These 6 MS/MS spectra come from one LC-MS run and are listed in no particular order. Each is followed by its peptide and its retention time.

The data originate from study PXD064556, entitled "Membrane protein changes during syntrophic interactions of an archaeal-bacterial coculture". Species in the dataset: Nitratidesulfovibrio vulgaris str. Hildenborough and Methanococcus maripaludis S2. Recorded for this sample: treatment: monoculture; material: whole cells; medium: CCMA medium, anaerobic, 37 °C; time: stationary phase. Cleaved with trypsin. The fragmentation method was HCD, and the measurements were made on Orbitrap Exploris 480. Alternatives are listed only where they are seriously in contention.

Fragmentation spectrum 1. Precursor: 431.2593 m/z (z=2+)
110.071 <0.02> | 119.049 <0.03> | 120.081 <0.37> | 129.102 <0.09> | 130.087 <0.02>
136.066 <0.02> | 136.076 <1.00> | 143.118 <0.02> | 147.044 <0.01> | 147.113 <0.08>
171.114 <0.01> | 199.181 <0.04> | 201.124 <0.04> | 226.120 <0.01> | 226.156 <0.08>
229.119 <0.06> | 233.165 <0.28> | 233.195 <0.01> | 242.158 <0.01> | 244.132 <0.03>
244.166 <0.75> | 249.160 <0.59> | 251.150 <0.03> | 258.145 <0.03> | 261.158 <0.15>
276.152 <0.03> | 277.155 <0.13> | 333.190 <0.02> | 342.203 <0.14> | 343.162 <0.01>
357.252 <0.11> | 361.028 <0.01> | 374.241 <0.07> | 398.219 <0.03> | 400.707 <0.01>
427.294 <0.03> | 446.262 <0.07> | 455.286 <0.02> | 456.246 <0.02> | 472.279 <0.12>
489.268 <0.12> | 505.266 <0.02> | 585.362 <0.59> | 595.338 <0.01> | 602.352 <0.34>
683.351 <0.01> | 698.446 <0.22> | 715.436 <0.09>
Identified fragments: 129.102 y1-18; 130.087 y1-17; 136.076 Y immonium; 147.113 y1; 201.124 internal-ID-28; 226.156 y2-18; 229.119 internal-ID; 244.166 y2; 249.160 a2; 277.155 b2; 342.203 internal-LID; 357.252 y3; 455.286 internal-LIDI; 472.279 y4; 505.266 b4; 585.362 y5; 698.446 y6
Proposed peptides:
* YLIDIPK: 99%
RT: 28.8 min

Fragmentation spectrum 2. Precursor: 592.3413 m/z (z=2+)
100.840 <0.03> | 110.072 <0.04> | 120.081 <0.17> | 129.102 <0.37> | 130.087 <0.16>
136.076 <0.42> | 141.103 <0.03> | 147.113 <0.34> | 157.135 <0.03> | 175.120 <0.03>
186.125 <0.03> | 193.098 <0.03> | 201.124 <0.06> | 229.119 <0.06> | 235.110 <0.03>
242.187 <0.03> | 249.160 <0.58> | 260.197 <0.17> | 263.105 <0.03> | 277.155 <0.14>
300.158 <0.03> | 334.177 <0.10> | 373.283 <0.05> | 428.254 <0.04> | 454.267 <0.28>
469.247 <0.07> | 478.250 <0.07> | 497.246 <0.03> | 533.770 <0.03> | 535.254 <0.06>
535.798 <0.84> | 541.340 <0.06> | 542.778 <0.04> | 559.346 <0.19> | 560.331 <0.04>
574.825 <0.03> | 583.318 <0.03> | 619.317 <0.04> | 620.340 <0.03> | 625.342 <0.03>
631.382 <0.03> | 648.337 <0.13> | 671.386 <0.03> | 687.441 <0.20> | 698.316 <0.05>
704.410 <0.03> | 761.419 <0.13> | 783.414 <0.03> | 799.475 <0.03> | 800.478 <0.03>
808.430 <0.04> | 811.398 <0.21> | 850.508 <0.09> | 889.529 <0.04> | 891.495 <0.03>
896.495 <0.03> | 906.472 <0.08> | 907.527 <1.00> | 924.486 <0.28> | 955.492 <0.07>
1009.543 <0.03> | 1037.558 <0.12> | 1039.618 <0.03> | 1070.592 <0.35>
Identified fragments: 129.102 y1-18; 130.087 y1-17; 136.076 Y immonium; 147.113 y1; 186.125 internal-KG; 242.187 y2-18; 249.160 a2; 260.197 y2; 277.155 b2; 300.158 internal-GEI; 334.177 b3; 373.283 y3; 428.254 internal-KGEI; 454.267 y8^2; 535.798 y9^2; 541.340 y5-18; 559.346 y5; 687.441 y6; 811.398 b7; 850.508 y7; 896.495 a8; 906.472 b8-18; 907.527 y8; 924.486 b8; 1070.592 y9
Proposed peptides:
* IYGYKGEILK: 99%
RT: 20.3 min

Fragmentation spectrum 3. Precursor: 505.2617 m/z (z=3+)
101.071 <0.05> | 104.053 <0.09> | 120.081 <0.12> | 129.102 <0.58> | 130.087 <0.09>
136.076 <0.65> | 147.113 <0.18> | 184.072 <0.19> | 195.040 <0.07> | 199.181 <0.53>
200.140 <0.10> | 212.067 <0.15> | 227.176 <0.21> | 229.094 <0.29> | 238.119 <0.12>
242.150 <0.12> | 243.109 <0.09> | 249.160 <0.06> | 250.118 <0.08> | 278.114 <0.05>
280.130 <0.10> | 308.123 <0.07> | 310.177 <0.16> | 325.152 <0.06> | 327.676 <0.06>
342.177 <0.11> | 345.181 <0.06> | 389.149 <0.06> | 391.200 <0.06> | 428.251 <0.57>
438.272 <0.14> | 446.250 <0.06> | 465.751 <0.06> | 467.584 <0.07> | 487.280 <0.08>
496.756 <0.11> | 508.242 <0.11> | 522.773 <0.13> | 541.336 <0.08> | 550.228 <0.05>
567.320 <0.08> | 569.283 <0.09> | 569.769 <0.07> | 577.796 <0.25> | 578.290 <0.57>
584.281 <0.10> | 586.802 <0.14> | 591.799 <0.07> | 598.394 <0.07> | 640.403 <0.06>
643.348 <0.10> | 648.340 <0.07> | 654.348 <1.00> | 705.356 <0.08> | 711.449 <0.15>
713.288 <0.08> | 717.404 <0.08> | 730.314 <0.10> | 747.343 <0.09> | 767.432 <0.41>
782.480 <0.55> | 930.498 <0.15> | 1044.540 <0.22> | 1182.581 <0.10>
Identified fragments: 101.071 Q immonium; 129.102 y1-18; 130.087 y1-17; 136.076 Y immonium; 147.113 y1; 212.067 b2-17; 229.094 b2; 242.150 internal-IQ; 243.109 internal-QN; 250.118 internal-NY-28; 278.114 internal-NY; 310.177 y2; 325.152 b3-17; 327.676 y5^2; 342.177 b3; 345.181 internal-SEK; 391.200 internal-NYI; 438.272 y3; 465.751 y7^2; 508.242 internal-SEKY; 522.773 y8^2; 567.320 y4; 577.796 y9-18^2; 578.290 y9-17^2; 584.281 b5; 586.802 y9^2; 643.348 y10^2; 654.348 y5; 730.314 b6-17; 747.343 b6; 767.432 y6; 930.498 y7; 1044.540 y8
Proposed peptides:
* NNIQNYISEKYK: 99%
Another precursor seems to contribute: IIAAVIPPSK (2+, m/z 504.83): 227.176 b2; 428.251 y4; 541.336 y5; 640.403 y6; 782.480 y8
RT: 22.3 min

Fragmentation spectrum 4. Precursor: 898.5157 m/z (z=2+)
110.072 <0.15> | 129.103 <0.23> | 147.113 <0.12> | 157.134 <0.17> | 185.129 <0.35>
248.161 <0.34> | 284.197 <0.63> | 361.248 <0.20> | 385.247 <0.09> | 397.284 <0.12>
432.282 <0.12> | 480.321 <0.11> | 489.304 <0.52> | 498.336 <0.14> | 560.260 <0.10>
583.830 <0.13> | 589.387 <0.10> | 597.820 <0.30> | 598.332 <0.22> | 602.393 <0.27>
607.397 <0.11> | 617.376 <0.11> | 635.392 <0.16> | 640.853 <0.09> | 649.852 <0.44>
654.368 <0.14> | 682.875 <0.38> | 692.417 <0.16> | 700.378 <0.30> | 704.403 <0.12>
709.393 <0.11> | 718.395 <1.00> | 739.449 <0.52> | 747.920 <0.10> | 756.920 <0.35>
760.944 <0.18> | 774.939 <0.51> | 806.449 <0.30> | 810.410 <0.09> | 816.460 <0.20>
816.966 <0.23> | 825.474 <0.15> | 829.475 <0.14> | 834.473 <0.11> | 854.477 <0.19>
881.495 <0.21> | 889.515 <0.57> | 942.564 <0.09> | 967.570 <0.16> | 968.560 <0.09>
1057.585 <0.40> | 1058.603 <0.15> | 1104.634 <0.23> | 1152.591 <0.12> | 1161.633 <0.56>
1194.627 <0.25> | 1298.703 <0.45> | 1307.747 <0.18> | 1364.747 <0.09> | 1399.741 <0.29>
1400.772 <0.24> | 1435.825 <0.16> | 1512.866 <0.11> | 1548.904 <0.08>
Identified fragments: 110.072 H immonium; 129.103 y1-18; 147.113 y1; 157.134 a2; 185.129 b2; 248.161 y2; 284.197 b3; 361.248 y3; 397.284 b4; 432.282 y4; 480.321 b5-18; 489.304 y5; 498.336 b5; 597.820 b11^2; 602.393 y6; 607.397 a6; 617.376 b6-18; 635.392 b6; 640.853 y12-18^2; 649.852 y12^2; 654.368 b12^2; 682.875 b13^2; 692.417 b7; 700.378 y13^2; 709.393 b14-18^2; 718.395 b14^2; 739.449 y7; 747.920 y14-18^2; 756.920 y14^2; 774.939 b15^2; 806.449 y15^2; 816.460 b16-18^2; 816.966 b16-18^2 iso1; 825.474 b16^2; 829.475 b8; 854.477 y8; 889.515 prec-18^2; 942.564 b9; 967.570 y9; 1057.585 b10; 1104.634 y10; 1161.633 y11; 1194.627 b11; 1298.703 y12; 1307.747 b12; 1364.747 b13; 1399.741 y13
Proposed peptides:
* AIVLTHGHLDHIGAITK: 99%
RT: 19.5 min

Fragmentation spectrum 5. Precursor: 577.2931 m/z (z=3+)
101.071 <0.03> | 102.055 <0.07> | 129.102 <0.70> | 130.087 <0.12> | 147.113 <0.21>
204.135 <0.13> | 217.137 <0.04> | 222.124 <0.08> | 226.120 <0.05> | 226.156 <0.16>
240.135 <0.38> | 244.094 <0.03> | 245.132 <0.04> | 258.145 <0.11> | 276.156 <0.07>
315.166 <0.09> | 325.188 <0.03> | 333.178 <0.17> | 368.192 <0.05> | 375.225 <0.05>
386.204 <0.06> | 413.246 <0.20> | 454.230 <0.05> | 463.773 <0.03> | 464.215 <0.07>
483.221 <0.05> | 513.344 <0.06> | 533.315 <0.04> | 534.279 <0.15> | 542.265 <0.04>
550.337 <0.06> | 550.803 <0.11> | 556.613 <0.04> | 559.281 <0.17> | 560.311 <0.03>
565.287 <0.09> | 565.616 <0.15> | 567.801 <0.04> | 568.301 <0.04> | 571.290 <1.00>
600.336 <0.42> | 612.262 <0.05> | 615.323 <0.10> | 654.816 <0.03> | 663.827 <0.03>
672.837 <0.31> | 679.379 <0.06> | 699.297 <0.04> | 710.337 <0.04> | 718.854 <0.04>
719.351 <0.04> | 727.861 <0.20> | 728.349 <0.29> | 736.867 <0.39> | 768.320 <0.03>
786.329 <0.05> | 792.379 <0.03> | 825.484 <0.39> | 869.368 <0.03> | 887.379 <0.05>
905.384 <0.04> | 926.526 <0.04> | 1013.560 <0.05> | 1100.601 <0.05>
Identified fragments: 101.071 Q immonium; 102.055 a1; 129.102 y1-18; 130.087 y1-17; 147.113 y1; 226.120 internal-PQ; 226.156 internal-PK; 240.135 b2-18; 244.094 internal-QD; 258.145 b2; 276.156 y2; 325.188 internal-PQV; 368.192 b3-18; 375.225 y3; 386.204 b3; 413.246 y7^2; 454.230 internal-PQVE; 463.773 y8^2; 483.221 b4-18; 534.279 y14^3; 550.337 internal-PKPQV; 550.803 y10^2; 571.290 prec-18^3; 600.336 y5; 612.262 b5-18; 615.323 y11^2; 663.827 y12-18^2; 672.837 y12^2; 679.379 internal-PKPQVE; 699.297 b6-18; 718.854 b13-18^2; 719.351 b13-17^2; 727.861 b13^2; 728.349 y13-17^2; 736.867 y13^2; 786.329 b7-18; 792.379 b14^2; 825.484 y7; 887.379 b8-18; 905.384 b8; 926.526 y8; 1013.560 y9; 1100.601 y10
Proposed peptides:
* EKQDESSTPKPQVEK: 99%
RT: 7.3 min

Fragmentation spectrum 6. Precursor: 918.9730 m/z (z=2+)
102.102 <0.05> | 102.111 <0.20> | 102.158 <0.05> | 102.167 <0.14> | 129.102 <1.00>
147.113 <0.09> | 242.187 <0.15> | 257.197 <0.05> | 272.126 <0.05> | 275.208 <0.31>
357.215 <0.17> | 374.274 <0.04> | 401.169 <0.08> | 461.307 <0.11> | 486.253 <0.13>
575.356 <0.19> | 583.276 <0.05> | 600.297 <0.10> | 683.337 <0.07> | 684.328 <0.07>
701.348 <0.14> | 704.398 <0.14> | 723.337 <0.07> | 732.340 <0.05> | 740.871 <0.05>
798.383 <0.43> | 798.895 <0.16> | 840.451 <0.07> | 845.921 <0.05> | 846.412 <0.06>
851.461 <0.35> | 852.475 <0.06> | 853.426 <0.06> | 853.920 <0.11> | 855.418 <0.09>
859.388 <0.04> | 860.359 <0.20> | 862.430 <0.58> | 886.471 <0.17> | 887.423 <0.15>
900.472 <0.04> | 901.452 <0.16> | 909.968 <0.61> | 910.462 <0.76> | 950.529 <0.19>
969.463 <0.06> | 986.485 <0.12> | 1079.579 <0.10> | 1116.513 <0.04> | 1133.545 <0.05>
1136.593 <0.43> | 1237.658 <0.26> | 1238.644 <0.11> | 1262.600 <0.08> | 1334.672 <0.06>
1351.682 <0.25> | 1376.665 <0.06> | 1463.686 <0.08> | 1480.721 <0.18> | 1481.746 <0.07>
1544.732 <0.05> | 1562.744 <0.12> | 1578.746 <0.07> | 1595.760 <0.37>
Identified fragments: 129.102 y1-18; 147.113 y1; 242.187 b2; 257.197 y2-18; 275.208 y2; 357.215 b3; 374.274 y3; 461.307 y4; 486.253 b4; 575.356 y5; 583.276 b5-17; 600.297 b5; 683.337 b6-18; 684.328 b6-17; 701.348 b6; 704.398 y6; 723.337 b13-18^2; 732.340 b13^2; 740.871 y13^2; 798.383 y14^2; 845.921 b15^2; 851.461 y7; 853.426 y15-18^2; 853.920 y15-17^2; 862.430 y15^2; 887.423 b8; 909.968 prec-18^2; 910.462 prec-17^2; 950.529 y8; 969.463 b9-17; 986.485 b9; 1079.579 y9; 1116.513 b10-17; 1133.545 b10; 1136.593 y10; 1237.658 y11; 1262.600 b11; 1334.672 y12-17; 1351.682 y12; 1463.686 b13; 1480.721 y13; 1544.732 b14-18; 1562.744 b14; 1578.746 y14-17; 1595.760 y14
Proposed peptides:
* IKDENTGEVFENSVKK: 99%
RT: 14.5 min